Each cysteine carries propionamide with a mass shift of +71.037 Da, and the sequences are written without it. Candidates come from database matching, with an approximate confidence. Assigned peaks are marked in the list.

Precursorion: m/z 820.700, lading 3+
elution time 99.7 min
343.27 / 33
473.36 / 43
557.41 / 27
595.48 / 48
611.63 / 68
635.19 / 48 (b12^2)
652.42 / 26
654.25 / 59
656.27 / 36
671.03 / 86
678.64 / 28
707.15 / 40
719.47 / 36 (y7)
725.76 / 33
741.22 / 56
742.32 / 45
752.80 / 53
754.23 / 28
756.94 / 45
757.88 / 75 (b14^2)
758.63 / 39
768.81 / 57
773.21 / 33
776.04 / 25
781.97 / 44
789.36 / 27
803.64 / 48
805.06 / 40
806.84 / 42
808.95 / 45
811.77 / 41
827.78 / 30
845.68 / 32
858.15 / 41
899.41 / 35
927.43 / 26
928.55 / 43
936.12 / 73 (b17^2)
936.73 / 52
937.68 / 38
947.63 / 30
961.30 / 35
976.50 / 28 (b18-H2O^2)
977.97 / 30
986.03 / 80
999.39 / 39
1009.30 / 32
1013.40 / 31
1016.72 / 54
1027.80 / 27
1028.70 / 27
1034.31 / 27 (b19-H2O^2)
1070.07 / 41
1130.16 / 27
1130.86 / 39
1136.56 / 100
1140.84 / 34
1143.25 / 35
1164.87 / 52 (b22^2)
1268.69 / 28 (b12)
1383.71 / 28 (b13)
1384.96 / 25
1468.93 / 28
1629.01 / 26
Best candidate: SLGQNPTEAELQDMINEVDADGN (confidence 85%)
Modifications: none; Bonds covered: 6 of 22; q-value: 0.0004; From protein: Calmodulin-1 (CALM1, P0DP23); Precursor neutral mass: 2459.078 Da; Termini: one end was not made by the enzyme; Order not shown by the fragments: S1-Q12, I15-N16, V18-G22

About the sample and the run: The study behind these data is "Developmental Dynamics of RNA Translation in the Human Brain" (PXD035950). In terms of species, the sample is from Homo sapiens. The sample: material: neurons. Protease: trypsin. Data were collected with CID fragmentation on LTQ Orbitrap Velos. The fragment scans are low resolution (about ±0.5 m/z).